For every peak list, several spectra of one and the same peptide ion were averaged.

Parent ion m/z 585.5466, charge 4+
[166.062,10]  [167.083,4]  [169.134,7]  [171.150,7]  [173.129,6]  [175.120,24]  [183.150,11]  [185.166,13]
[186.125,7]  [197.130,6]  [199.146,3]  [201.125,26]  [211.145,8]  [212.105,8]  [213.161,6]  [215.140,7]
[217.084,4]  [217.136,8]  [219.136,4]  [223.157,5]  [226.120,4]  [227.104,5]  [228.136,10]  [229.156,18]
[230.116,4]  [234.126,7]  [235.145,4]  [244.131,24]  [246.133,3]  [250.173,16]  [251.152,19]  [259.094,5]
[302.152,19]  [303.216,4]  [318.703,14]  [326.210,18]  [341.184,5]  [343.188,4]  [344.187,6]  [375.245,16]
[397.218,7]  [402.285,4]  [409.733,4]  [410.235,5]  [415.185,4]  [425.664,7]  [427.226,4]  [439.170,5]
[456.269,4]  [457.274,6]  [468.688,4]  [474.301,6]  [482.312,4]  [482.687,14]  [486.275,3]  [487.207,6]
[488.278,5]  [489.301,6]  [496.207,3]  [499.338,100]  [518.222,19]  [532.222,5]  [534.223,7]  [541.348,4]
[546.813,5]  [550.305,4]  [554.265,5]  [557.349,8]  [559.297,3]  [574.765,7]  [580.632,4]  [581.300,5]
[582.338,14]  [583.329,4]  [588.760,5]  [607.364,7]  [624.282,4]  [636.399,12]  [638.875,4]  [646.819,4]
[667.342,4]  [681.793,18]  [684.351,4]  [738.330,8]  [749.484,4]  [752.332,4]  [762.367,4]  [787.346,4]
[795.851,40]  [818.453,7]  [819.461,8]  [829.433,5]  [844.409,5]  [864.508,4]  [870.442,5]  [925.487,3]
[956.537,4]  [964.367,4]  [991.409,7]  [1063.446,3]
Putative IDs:
  DLEEIPDNVIADLDIHPVKR with a potassium ion in place of a proton (+37.956 Da); the site is not settled, 0.99
Protein match: Lon protease (lon, P0A9M0)
Protein positions: 743-762
Protein's organism: Escherichia coli
Fragment matches:
175.120: y1
303.216: y2
402.285: y3
499.338: y4
250.173: y4²⁺
636.399: y5
318.703: y5²⁺
749.484: y6
375.245: y6²⁺
864.508: y7
489.301: y8²⁺
546.813: y9²⁺
582.338: y10²⁺
638.875: y11²⁺
870.442: y15²⁺
580.632: y15³⁺
487.207: b4
964.367: b8
1063.446: b9
482.312: y4-NH3
201.125: a2
581.300: precursor-NH3⁴⁺
415.185: int ADLD

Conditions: The sample derives from Escherichia coli. MS2 fragmentation method: HCD.